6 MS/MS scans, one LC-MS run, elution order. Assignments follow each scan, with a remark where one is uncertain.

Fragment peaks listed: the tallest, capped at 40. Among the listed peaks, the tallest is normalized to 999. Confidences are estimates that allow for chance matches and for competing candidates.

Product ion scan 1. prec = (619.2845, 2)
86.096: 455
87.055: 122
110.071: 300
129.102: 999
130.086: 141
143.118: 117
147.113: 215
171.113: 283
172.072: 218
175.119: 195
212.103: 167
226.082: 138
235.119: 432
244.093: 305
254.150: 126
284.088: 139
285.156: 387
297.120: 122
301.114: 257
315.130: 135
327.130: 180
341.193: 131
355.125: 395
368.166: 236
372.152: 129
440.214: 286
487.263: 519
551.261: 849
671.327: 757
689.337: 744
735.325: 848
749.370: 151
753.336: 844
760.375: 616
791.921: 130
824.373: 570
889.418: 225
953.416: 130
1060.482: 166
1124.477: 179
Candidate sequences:
- LGNEAW(ox)GAM(ox)TR	0.75
Precursor neutral mass: 1236.554 Da
Annotation: [(86.096, "immonium L/I"), (87.055, "immonium N"), (143.118, "a2"), (171.113, "b2"), (175.119, "y1"), (285.156, "b3"), (297.120, "NEA-18 internal"), (301.114, "GNE internal"), (315.130, "NEA internal"), (368.166, "y6-18^2+"), (372.152, "GNEA internal"), (487.263, "y5-64"), (551.261, "y5"), (689.337, "y6-64"), (735.325, "y6-18"), (753.336, "y6"), (760.375, "y7-64"), (824.373, "y7"), (889.418, "y8-64"), (953.416, "y8"), (1060.482, "y10-64"), (1124.477, "y10")]

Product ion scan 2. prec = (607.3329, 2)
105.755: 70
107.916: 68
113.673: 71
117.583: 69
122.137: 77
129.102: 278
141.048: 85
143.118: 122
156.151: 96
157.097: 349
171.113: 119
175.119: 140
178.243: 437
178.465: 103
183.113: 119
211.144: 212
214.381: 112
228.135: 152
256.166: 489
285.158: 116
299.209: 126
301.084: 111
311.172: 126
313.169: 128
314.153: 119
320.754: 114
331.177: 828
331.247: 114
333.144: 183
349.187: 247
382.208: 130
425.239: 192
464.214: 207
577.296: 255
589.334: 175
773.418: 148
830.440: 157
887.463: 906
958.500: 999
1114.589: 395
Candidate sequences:
- VGVAGGPVIDW(ox)K	0.75
Precursor neutral mass: 1212.651 Da
Annotation: [(129.102, "a2"), (143.118, "VA-28 internal"), (157.097, "b2"), (171.113, "VA internal"), (228.135, "GVA internal"), (256.166, "b3"), (285.158, "GVAG internal"), (311.172, "GGPV internal"), (331.177, "y2-18"), (349.187, "y2"), (425.239, "PVID internal"), (464.214, "y3"), (577.296, "y4"), (773.418, "y6"), (830.440, "y7"), (887.463, "y8"), (958.500, "y9"), (1114.589, "y11")]

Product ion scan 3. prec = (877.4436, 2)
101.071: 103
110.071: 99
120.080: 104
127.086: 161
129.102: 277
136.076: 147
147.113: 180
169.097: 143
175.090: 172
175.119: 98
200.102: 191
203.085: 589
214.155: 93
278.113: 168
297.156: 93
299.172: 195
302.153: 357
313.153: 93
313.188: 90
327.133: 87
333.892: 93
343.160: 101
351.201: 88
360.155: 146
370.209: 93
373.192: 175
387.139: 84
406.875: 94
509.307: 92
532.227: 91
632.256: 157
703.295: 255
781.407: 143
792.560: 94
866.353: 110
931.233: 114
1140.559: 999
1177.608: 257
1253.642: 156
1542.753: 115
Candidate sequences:
- AMVAQIPFDE(me)EAYKK	0.45
- AMVAQIPFDEE(me)AYKK	0.45
Precursor neutral mass: 1752.873 Da
Annotation (first sequence): [(101.071, "immonium Q"), (120.080, "immonium F"), (129.102, "y1-18"), (136.076, "immonium Y"), (147.113, "y1"), (175.090, "a2"), (200.102, "AQ internal"), (203.085, "b2"), (299.172, "VAQ internal"), (302.153, "b3"), (313.188, "AQI internal"), (360.155, "PFD internal"), (373.192, "b4"), (509.307, "y4"), (632.256, "PFDE(me)E internal"), (703.295, "PFDE(me)EA internal"), (781.407, "y6"), (1140.559, "y9"), (1253.642, "y10")]

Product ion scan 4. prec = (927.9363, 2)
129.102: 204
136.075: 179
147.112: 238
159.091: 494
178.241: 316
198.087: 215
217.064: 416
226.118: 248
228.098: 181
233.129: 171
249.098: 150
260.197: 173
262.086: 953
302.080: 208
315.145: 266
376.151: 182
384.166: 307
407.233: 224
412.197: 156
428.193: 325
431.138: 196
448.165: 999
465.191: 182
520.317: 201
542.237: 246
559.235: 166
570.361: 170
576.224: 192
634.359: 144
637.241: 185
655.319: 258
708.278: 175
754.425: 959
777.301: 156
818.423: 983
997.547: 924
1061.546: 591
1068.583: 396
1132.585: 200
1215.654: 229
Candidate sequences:
- M(ox)NWQFAPQWNLM(diox)LK	0.50
- M(ox)NWQFAPQW(diox)NLMLK	0.35
Precursor neutral mass: 1853.858 Da
Annotation (first sequence): [(129.102, "y1-18"), (147.112, "y1"), (159.091, "immonium W"), (198.087, "b2-64"), (260.197, "y2"), (262.086, "b2"), (384.166, "b3-64"), (412.197, "PQW internal"), (431.138, "b3-17"), (448.165, "b3"), (576.224, "b4"), (777.301, "b6-17"), (1061.546, "y8"), (1132.585, "y9")]

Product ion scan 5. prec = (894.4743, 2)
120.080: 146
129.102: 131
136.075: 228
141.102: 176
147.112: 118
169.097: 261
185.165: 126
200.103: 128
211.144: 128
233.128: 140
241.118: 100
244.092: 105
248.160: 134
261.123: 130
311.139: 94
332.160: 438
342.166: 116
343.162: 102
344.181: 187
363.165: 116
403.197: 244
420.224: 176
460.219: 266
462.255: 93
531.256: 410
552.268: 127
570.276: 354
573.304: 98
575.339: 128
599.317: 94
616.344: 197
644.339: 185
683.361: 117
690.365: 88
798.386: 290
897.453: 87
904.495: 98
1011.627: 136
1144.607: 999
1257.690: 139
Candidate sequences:
- APYAQIPE(me)TLDIDVTK	0.85
Formula: C81H130N18O27 | Monoisotopic mass: 1786.9353 Da | Precursor neutral mass: 1786.934 Da
Annotation: [(129.102, "y1-18"), (136.075, "immonium Y"), (141.102, "a2"), (147.112, "y1"), (169.097, "b2"), (200.103, "AQ internal"), (211.144, "IP internal"), (233.128, "PY-28 internal"), (241.118, "PE(me) internal"), (248.160, "y2"), (261.123, "PY internal"), (332.160, "b3"), (342.166, "PE(me)T internal"), (363.165, "YAQ internal"), (403.197, "b4"), (460.219, "PYAQ internal"), (462.255, "y4"), (531.256, "b5"), (570.276, "PE(me)TLD internal"), (573.304, "PYAQI internal"), (575.339, "y5"), (616.344, "a6"), (644.339, "b6"), (683.361, "PE(me)TLDI internal"), (690.365, "y6"), (904.495, "y8"), (1144.607, "y10"), (1257.690, "y11")]

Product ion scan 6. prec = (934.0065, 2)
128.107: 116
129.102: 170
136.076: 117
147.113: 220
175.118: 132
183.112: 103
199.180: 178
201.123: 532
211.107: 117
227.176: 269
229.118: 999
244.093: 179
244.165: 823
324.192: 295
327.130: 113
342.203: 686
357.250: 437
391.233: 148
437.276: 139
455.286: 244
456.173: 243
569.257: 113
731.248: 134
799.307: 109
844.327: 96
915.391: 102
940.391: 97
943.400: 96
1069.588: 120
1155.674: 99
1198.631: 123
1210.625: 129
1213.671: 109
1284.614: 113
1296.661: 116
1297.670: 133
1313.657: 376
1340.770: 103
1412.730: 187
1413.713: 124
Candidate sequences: no confident match
Precursor neutral mass: 1865.998 Da

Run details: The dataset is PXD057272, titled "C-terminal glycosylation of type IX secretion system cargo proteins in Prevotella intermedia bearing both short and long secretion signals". organism=Prevotella intermedia ATCC 25611 = DSM 20706. Experimental condition: strain: ATCC 25611; medium: brain-heart infusion and tryptic soy broth with hemin, vitamin K and cysteine; time: 24 h growth. The digestion used trypsin. Run on Orbitrap Fusion Lumos.